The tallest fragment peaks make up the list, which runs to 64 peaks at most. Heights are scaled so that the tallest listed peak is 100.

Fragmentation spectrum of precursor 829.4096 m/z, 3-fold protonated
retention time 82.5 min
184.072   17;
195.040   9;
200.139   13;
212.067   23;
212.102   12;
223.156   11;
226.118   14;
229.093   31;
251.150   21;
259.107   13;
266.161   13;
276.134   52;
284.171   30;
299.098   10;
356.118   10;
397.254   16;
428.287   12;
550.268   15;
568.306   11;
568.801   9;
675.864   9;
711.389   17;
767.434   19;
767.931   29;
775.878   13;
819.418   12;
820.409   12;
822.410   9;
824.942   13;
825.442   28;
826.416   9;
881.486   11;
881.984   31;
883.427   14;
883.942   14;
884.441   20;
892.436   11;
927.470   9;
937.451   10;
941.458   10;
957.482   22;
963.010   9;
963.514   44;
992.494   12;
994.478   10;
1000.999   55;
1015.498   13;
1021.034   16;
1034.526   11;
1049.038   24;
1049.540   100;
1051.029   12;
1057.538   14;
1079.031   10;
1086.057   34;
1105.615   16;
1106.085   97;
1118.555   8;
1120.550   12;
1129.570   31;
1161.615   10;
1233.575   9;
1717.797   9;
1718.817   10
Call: NNSGLSFEELYRNAYTMVLHK
How sure: 0.90
Formula: C110H168N30O34S
Calculated mass: 2485.2060 Da
Mass error: +0.4 ppm
Matched intensity: 33%
Cleavages seen: 9 of 20
Order not shown by the fragments: E9-V18, H20-K21
Identified fragments:
184.072   17 <unassigned>;
195.040   9 <unassigned>;
200.139   13 <unassigned>;
212.067   23 <b2-NH3>;
212.102   12 <unassigned>;
223.156   11 <unassigned>;
226.118   14 <unassigned>;
229.093   31 <b2>;
251.150   21 <unassigned>;
259.107   13 <unassigned>;
266.161   13 <y2-H2O>;
276.134   52 <unassigned>;
284.171   30 <y2>;
299.098   10 <b3-NH3>;
356.118   10 <b4-NH3>;
397.254   16 <y3>;
428.287   12 <unassigned>;
550.268   15 <unassigned>;
568.306   11 <unassigned>;
568.801   9 <unassigned>;
675.864   9 <unassigned>;
711.389   17 <y6-NH3>;
767.434   19 <unassigned>;
767.931   29 <unassigned>;
775.878   13 <unassigned>;
819.418   12 <y13++>;
820.409   12 <unassigned>;
822.410   9 <unassigned>;
824.942   13 <unassigned>;
825.442   28 <unassigned>;
826.416   9 <unassigned>;
881.486   11 <unassigned>;
881.984   31 <unassigned>;
883.427   14 <unassigned>;
883.942   14 <y14++>;
884.441   20 <y14++ 13C>;
892.436   11 <unassigned>;
927.470   9 <unassigned>;
937.451   10 <unassigned>;
941.458   10 <unassigned>;
957.482   22 <y15++>;
963.010   9 <unassigned>;
963.514   44 <unassigned>;
992.494   12 <y16-NH3++>;
994.478   10 <unassigned>;
1000.999   55 <y16++>;
1015.498   13 <unassigned>;
1021.034   16 <unassigned>;
1034.526   11 <unassigned>;
1049.038   24 <y17-NH3++>;
1049.540   100 <unassigned>;
1051.029   12 <unassigned>;
1057.538   14 <y17++>;
1079.031   10 <unassigned>;
1086.057   34 <y18++>;
1105.615   16 <unassigned>;
1106.085   97 <unassigned>;
1118.555   8 <unassigned>;
1120.550   12 <y19-H2O++>;
1129.570   31 <y19++>;
1161.615   10 <unassigned>;
1233.575   9 <unassigned>;
1717.797   9 <unassigned>;
1718.817   10 <unassigned>

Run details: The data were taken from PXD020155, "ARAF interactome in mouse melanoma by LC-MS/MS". Source species: Mus musculus. Experimental condition: strain: NRAS-mutated mouse melanoma cells; material: cultured melanoma cells; medium: HAM F-12 with 10% fetal bovine serum; extract: anti-ARAF immunoprecipitation, on-bead tryptic digest. The protein sample was treated with trypsin for digestion. Instrument and fragmentation method: Q Exactive HF-X, HCD.